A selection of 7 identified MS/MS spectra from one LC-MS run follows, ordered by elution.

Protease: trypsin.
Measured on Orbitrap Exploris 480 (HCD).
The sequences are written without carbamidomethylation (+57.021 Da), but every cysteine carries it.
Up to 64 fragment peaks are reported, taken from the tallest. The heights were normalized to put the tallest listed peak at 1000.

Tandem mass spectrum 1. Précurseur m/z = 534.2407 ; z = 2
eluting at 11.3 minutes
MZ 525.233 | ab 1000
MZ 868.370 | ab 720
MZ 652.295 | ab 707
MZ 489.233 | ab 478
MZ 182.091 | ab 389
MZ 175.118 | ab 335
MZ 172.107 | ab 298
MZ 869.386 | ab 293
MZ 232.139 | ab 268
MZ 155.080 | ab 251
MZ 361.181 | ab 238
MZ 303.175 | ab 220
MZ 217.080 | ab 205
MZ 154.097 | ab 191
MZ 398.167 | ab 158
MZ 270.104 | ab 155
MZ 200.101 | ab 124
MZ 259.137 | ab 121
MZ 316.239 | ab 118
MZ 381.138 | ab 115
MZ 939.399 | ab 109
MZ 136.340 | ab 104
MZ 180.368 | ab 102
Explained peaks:
prec-H2O(2+)	525.233
y7	868.370
y5	652.295
y4	489.233
b2-H2O	182.091
y1	175.118
a2	172.107
y2	232.139
y3	361.181
int. SE	217.080
b4-H2O	398.167
b3-NH3	270.104
b2	200.101
a3	259.137
y8	939.399
Peptide: QASEYQEGR
Estimated probability: 0.99
Mods: none
Elemental formula: C43H66N14O18

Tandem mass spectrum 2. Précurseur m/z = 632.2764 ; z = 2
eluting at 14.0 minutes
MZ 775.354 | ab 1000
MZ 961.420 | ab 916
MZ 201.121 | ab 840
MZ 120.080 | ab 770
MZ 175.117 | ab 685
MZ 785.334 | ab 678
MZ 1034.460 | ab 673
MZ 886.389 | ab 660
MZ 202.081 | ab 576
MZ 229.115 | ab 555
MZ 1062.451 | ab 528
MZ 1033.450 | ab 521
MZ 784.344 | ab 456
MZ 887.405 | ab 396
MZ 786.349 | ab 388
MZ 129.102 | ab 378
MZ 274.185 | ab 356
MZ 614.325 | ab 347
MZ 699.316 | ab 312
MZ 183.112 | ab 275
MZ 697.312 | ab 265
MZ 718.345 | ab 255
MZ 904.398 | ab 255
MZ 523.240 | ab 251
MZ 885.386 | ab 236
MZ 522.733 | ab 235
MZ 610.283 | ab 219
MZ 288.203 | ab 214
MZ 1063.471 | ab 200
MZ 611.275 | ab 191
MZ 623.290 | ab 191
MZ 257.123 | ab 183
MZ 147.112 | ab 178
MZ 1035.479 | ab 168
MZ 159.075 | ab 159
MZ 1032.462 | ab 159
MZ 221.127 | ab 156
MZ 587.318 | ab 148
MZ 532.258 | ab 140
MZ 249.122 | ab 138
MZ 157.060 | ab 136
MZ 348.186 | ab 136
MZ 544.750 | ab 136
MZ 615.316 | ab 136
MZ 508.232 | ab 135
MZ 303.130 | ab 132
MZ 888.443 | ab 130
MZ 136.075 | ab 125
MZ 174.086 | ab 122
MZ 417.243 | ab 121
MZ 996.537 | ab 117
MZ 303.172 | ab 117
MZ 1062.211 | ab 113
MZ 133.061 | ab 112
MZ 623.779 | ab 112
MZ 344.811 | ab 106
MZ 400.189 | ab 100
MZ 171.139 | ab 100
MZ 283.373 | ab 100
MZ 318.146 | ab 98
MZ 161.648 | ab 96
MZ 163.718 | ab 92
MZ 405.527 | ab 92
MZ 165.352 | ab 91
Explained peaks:
y7	775.354
y9	961.420
y1	175.117
y8-H2O	886.389
b2	202.081
y10	1062.451
y6	718.345
y8	904.398
y10-H2O(2+) iso1	523.240
y10-H2O(2+)	522.733
y2	288.203
b3	303.130
a2	174.086
y3	417.243
Peptide: SNTGEGGEDELR
Estimated probability: 0.99
Mods: none
Elemental formula: C48H78N16O24
Probably mixed in: EVFTSSSSSSSR (2+), giving b2 229.115, y7 697.312, y8 784.344, y9 885.386, y10 1032.462

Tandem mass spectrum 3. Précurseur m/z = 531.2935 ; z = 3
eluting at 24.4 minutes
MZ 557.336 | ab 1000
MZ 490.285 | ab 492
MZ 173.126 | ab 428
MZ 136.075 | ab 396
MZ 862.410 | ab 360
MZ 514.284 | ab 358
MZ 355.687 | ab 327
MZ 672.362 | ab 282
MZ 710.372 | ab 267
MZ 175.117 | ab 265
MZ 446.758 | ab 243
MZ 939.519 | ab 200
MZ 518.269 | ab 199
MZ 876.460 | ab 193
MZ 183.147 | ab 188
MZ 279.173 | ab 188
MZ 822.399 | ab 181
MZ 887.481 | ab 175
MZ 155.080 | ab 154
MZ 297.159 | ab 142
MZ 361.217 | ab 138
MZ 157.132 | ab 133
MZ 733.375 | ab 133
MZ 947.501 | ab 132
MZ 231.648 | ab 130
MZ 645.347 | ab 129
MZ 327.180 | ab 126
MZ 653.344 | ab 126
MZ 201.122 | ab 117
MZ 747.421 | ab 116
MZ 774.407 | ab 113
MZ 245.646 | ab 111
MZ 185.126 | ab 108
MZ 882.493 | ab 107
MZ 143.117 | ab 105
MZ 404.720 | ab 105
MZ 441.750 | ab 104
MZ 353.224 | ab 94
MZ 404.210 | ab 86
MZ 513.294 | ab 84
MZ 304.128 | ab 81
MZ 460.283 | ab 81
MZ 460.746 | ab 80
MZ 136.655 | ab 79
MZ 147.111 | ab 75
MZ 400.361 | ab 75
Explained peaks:
y5	557.336
b4	490.285
imm(Y)	136.075
b6(2+)	355.687
y6	672.362
b6	710.372
y1	175.117
y9	939.519
b9(2+)	518.269
y5(2+)	279.173
int. GP	155.080
y3	361.217
b5(2+)	327.180
b5	653.344
b4(2+)	245.646
y8	882.493
y8(2+)	441.750
b3	353.224
b7(2+)	404.210
y4	460.283
Peptide: RPVHYGPIDPVVSR
Estimated probability: 0.99
Mods: none
Elemental formula: C72H114N22O19

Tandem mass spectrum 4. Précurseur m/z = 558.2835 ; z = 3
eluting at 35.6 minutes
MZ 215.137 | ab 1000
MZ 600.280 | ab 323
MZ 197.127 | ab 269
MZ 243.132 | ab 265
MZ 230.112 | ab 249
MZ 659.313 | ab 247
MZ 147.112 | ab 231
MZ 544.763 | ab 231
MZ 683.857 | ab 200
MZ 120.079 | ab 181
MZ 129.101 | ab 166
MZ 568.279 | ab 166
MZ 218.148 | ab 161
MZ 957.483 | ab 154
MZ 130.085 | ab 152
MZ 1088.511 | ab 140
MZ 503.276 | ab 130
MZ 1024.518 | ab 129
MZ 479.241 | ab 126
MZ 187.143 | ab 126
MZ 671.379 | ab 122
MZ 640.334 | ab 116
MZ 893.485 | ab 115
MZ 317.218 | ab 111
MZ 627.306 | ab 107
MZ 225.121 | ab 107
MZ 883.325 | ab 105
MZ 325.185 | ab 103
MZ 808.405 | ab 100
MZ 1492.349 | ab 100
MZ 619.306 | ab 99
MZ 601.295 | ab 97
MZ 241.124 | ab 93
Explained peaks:
a2	215.137
y11-NH3(2+)	600.280
b2	243.132
int. TQ	230.112
y12(2+)	659.313
y1	147.112
y10(2+)	544.763
y1-H2O	129.101
y2	218.148
y9	957.483
y1-NH3	130.085
y10	1088.511
y5	503.276
y10-CH4SO	1024.518
y9(2+)	479.241
y6	640.334
y3	317.218
b2-H2O	225.121
Peptide: ELLTQMGM(ox)LHADVAK
Estimated probability: 0.99
Mods: oxidation on M8
Elemental formula: C71H121N19O23S2

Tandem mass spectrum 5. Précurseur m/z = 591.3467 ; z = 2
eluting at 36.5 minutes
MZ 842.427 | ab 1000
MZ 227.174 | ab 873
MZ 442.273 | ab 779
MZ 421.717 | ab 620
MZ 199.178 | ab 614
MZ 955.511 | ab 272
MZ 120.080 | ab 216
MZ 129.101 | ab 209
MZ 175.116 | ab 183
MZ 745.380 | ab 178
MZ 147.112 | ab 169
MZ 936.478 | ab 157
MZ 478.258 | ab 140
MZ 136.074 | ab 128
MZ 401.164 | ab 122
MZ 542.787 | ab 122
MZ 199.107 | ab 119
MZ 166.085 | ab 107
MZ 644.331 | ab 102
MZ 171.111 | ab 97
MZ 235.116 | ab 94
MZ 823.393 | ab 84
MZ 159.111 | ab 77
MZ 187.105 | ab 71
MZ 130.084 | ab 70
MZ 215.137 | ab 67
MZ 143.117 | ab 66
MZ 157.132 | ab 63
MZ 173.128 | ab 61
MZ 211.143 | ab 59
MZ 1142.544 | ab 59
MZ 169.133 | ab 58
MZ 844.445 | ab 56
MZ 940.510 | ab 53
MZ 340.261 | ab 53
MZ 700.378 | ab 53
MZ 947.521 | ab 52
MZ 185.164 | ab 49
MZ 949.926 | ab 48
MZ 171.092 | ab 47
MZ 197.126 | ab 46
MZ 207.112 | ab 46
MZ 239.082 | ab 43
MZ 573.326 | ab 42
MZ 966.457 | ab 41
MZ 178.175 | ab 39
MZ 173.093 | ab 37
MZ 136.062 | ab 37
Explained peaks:
y8	842.427
b2	227.174
y4	442.273
y8(2+)	421.717
a2	199.178
y9	955.511
y1	175.116
y7	745.380
y9(2+)	478.258
int. PTSD	401.164
int. PT	199.107
y6	644.331
int. GL	171.111
int. GL-CO	143.117
int. LP	211.143
b3	340.261
Peptide: LILPTSDPGLR
Estimated probability: 0.99
Mods: none
Elemental formula: C53H92N14O16

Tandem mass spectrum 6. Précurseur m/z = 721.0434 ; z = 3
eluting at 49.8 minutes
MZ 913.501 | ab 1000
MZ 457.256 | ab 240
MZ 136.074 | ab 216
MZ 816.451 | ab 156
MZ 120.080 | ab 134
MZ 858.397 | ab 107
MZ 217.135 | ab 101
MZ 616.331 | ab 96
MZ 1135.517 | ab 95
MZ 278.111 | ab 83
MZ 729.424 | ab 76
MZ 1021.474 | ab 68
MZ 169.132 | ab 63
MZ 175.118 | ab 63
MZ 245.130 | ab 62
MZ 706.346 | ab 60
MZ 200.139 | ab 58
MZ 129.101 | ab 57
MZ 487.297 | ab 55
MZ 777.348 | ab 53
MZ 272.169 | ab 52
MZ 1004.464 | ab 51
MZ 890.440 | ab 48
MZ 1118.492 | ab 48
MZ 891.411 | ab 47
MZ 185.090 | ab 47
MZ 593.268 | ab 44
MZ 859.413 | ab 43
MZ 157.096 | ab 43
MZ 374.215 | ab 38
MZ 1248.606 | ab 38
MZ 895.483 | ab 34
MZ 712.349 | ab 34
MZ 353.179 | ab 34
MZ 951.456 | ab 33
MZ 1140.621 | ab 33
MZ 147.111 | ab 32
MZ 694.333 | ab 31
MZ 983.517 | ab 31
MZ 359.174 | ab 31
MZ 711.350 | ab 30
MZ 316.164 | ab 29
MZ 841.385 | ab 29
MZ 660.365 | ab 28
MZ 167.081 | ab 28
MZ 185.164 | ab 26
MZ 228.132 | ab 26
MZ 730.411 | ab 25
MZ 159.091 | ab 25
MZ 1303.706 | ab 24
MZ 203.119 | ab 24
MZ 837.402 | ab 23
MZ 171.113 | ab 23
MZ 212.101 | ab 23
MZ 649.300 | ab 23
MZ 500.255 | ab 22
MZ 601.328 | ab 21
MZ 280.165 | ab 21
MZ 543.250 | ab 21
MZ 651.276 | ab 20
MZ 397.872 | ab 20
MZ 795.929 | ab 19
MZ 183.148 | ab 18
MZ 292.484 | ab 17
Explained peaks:
y8	913.501
y8(2+)	457.256
imm(Y)	136.074
y7	816.451
imm(F)	120.080
b8	858.397
a2	217.135
y5	616.331
b10	1135.517
int. YN	278.111
y6	729.424
b9	1021.474
y1	175.118
b2	245.130
int. PAFYNL	706.346
int. NL-CO	200.139
y4	487.297
b9-NH3	1004.464
b10-NH3	1118.492
int. PS	185.090
int. PAFYN	593.268
int. PS-CO	157.096
y3	374.215
b11	1248.606
y8-H2O	895.483
int. PSPA	353.179
y10	1140.621
b7-NH3	694.333
b3	359.174
b7	711.350
int. PAF	316.164
b8-NH3	841.385
int. PS-H2O	167.081
int. NL	228.132
y11	1303.706
int. NP	212.101
b5	543.250
Peptide: LMNPSPAFYNLPSIELAQR
Estimated probability: 0.99
Mods: none
Elemental formula: C98H153N25O28S

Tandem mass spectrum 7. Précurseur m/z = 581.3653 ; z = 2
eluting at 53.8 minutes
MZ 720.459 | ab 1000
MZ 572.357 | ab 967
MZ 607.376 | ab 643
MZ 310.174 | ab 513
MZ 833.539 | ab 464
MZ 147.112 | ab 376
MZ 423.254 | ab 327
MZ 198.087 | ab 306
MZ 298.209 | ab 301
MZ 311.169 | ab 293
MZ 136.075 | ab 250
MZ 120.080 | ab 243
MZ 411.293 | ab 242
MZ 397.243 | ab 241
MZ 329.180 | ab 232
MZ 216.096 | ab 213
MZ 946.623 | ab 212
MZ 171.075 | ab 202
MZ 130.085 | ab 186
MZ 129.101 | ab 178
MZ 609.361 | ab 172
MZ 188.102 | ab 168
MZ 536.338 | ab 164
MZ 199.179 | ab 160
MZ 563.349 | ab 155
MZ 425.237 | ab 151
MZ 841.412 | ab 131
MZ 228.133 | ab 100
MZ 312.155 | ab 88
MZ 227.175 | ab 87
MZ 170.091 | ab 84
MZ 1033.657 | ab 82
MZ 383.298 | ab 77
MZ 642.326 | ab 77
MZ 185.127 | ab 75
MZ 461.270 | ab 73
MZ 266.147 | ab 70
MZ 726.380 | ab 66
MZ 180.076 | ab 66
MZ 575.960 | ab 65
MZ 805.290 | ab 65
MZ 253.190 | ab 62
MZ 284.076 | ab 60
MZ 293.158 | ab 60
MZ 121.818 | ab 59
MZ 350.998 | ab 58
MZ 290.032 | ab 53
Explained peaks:
y6	720.459
prec-H2O(2+)	572.357
y5	607.376
y2	310.174
y7	833.539
y1	147.112
y3	423.254
b2-H2O	198.087
int. ILA	298.209
b3-H2O	311.169
imm(Y)	136.075
int. LILA	411.293
b3	329.180
b2	216.096
y8	946.623
y1-NH3	130.085
y1-H2O	129.101
b6-NH3	609.361
a2	188.102
y4	536.338
int. LI-CO	199.179
b4-NH3	425.237
b3-NH3	312.155
int. LI	227.175
y9	1033.657
int. LA	185.127
int. AILY	461.270
Peptide: QSLILAILYK
Estimated probability: 0.99
Mods: none
Elemental formula: C56H96N12O14